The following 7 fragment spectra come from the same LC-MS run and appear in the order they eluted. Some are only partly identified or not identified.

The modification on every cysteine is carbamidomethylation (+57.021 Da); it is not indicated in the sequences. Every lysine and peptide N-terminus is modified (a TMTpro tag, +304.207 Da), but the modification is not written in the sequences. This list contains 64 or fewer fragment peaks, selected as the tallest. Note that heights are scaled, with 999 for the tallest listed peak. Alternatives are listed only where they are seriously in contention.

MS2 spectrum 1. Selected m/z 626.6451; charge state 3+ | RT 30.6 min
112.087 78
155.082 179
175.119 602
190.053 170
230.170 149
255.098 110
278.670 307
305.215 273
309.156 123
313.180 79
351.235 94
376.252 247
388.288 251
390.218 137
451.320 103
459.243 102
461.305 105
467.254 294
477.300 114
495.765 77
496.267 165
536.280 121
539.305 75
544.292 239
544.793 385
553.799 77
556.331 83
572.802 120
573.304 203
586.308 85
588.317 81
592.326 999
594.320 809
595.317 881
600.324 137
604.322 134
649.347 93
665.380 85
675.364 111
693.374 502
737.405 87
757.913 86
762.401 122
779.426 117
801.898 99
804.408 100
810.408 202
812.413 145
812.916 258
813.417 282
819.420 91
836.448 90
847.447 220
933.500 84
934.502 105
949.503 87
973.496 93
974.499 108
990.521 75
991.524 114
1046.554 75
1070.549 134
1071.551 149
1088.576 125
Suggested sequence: ATDTPGPGPGS(ph)PQRR (secure)
Fragment matches:
ion	m/z
b3	592.326
y1	175.119
b4	693.374
y4^2+	278.670
y9-98^2+	467.254
cleaved tag	305.215
b1	376.252
y11-98^2+	544.292
b6	847.447
y7-98^2+	390.218
internal-PGPG	309.156
y7-98	779.426
b2	477.300
b4-18	675.364
y8-98	836.448
a4	665.380
y9-98	933.500
y4	556.331
y5-98^2+	313.180
R-17 immonium	112.087
y10-98^2+	495.765
y4-17	539.305
y10-98	990.521

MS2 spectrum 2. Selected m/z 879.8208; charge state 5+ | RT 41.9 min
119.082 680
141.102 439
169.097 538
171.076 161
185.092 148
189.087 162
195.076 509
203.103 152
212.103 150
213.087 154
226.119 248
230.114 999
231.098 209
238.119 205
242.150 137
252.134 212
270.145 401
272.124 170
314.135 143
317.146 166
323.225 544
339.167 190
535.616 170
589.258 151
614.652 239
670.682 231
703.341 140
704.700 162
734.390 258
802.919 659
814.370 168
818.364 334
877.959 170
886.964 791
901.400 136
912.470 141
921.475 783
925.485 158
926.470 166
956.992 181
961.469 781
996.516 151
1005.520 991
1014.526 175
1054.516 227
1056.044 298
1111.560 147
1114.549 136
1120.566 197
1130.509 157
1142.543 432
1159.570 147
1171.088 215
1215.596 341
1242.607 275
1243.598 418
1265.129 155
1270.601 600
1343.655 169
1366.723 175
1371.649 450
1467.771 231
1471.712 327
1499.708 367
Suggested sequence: T(ph)QSEESRPQSLQQPATSTTETPASPAHTTPQTQSTSGR (outside chance); TQS(ph)EESRPQSLQQPATSTTETPASPAHTTPQTQSTSGR (outside chance); HPSLGEESTHALIAPDEQS(ph)HTYVNTPASEDDHRRGR at M+1 (outside chance)
Fragment matches for the first candidate:
ion	m/z
y9	961.469
y13	1371.649
b11^2+	814.370

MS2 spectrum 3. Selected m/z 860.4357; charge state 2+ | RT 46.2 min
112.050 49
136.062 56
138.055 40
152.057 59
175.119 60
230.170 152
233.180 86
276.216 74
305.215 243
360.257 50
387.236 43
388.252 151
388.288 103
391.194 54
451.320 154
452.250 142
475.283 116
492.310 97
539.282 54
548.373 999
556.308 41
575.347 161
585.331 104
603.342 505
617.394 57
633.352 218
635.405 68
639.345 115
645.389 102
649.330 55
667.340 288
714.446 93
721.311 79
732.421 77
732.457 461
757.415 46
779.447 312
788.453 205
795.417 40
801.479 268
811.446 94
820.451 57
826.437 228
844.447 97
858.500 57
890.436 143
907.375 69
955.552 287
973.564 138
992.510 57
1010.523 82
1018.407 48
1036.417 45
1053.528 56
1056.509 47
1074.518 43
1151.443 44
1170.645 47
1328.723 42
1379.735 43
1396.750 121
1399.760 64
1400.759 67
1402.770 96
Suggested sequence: M(ox)SQPGS(ph)PSPK (secure)
Fragment matches:
ion	m/z
y2	548.373
b3-64	603.342
y4	732.457
b3	667.340
y7-98	955.552
y5-98	801.479
cleaved tag	305.215
y1	451.320
b6-98	890.436
b1	452.250
b2-64	475.283
a3	639.345
p-98^2+	811.446
y4-18	714.446
y3	635.405
y3-18	617.394
y6-98	858.500
y7	1053.528
b3-18	649.330
b2	539.282
y9-98	1170.645
b5-64	757.415
b8-98	1074.518

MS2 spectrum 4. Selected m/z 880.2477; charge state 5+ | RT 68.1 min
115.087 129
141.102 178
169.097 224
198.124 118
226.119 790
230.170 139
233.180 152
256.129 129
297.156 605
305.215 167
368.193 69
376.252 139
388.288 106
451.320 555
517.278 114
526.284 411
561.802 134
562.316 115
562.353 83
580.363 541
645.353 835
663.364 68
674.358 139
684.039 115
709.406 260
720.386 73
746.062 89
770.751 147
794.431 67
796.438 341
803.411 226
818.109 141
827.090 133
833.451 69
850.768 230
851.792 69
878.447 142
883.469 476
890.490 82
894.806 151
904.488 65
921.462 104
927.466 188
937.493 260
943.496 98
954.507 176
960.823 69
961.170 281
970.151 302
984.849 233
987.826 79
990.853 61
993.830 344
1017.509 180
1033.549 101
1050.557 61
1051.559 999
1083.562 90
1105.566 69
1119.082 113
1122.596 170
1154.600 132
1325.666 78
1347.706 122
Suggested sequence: AGETPS(ph)EEKKGEGDAATEQAAPQAPASSEEK (uncertain); AGET(ph)PSEEKKGEGDAATEQAAPQAPASSEEK (outside chance); AGETPSEEKKGEGDAAT(ph)EQAAPQAPASSEEK (outside chance)
Fragment matches for the first candidate:
ion	m/z
y7	1051.559
b4-18	645.353
internal-PQ	226.119
internal-APQ	297.156
y1	451.320
y2	580.363
y5	883.469
y7^2+	526.284
b20^3+	993.830
y4	796.438
b19^3+	970.151
y3	709.406
b16^3+	850.768
b14^3+	803.411
internal-AP	169.097
b18^3+	927.466
b21^3+	1017.509
internal-AP-28	141.102
y6	954.507
y8	1122.596
cleaved tag	305.215
b1	376.252
y10^2+	674.358
y8^2+	561.802
b15^3+	827.090
internal-PAS	256.129
y10	1347.706
internal-PQ-28	198.124
b3	562.316
b10^3+	684.039
y7-18^2+	517.278
y7-18	1033.549
b12^3+	746.062
y2-18	562.353
internal-QAAP	368.193
y8-17	1105.566
b4	663.364

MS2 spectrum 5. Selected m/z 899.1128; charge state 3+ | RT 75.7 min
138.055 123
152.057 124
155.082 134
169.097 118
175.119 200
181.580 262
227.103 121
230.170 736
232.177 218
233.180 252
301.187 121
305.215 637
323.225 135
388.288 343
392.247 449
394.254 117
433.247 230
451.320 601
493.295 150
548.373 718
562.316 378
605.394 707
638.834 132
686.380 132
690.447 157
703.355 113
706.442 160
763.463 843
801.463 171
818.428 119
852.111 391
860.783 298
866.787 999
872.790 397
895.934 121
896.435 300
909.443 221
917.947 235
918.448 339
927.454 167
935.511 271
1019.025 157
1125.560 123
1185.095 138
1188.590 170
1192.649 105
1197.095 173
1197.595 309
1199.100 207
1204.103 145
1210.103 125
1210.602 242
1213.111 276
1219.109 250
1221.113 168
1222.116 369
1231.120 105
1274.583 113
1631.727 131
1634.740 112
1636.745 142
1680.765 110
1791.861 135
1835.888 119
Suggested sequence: STS(ph)FRQGPEESGLGDGTGPK (secure)
Fragment matches:
ion	m/z
y5	763.463
y2	548.373
y3	605.394
cleaved tag	305.215
y1	451.320
b1	392.247
b3-98	562.316
b15-98^2+ isotope	918.448
y7	935.511
b15-98^2+	917.947
b5-98^2+	433.247
y4	706.442
b2	493.295
b9-98^2+	638.834
b10-98^2+	703.355
y10	1192.649

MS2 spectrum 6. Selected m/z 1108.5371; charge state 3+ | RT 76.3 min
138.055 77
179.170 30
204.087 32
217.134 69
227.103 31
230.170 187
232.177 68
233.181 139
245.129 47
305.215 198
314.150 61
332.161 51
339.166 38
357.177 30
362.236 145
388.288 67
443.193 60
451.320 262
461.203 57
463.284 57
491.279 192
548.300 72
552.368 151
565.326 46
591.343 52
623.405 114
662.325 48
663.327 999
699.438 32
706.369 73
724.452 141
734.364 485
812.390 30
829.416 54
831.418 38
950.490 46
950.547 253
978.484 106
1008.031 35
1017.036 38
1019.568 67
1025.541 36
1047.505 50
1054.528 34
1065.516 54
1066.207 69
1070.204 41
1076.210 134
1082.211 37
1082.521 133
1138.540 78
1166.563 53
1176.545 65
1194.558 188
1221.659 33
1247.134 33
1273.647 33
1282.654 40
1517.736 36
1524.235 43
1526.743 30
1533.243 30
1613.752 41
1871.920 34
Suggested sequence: GEGDAPFSEPGTTSTQRPSS(ph)PETATK (uncertain); GEGDAPFSEPGTTS(ph)TQRPSSPETATK (outside chance); GEGDAPFSEPGT(ph)TSTQRPSSPETATK (outside chance); GEGDAPFSEPGTT(ph)STQRPSSPETATK (outside chance)
Fragment matches for the first candidate:
ion	m/z
b4	663.327
b5	734.364
y1	451.320
y6	950.547
cleaved tag	305.215
b2	491.279
b9	1194.558
y2	552.368
b1	362.236
y4	724.452
y3	623.405
b7	978.484
b20-98^2+	1138.540
a5	706.369
b3	548.300
internal-PF-28	217.134
y7-98	1019.568
b9-18	1176.545
internal-PFS-18	314.150
internal-PFSE	461.203
a2	463.284
b8	1065.516
a9	1166.563
internal-PFS	332.161
b8-18	1047.505
internal-PF	245.129
a7	950.490
b6	831.418
internal-EP	227.103
internal-PGTT	357.177

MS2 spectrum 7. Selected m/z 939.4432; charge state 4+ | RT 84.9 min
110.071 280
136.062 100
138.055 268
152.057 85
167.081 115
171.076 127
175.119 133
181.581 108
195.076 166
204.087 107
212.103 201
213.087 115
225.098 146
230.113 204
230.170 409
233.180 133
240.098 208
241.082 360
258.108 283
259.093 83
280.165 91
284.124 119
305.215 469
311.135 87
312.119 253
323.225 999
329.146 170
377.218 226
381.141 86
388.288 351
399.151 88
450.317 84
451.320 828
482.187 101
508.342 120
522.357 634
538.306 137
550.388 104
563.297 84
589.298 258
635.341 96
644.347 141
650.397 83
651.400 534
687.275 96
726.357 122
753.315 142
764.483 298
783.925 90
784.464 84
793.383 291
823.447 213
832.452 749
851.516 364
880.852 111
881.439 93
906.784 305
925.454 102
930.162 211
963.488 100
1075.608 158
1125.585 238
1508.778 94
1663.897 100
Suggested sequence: QEASTGQS(ph)PEDHASLAPPLS(ph)PDHSSLEAK (outside chance); QEAS(ph)TGQSPEDHASLAPPLS(ph)PDHSSLEAK (outside chance); QEAST(ph)GQSPEDHASLAPPLS(ph)PDHSSLEAK (outside chance)
Fragment matches for the first candidate:
ion	m/z
y1	451.320
y13-98^2+	832.452
y2	522.357
y3	651.400
cleaved tag	305.215
y5	851.516
y4	764.483
H immonium	110.071
y7	1075.608
y9^2+	644.347
y7^2+	538.306
y13-98	1663.897
y9-18^2+	635.341
internal-PPLS(ph)PD	687.275
y13^2+	881.439
y12-98^2+	783.925

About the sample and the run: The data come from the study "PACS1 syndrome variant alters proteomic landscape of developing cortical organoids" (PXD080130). Source organism: Homo sapiens. Conditions of this sample: material: cortical organoids. Proteolysis: trypsin. Recorded with HCD fragmentation (instrument: Orbitrap Fusion Lumos).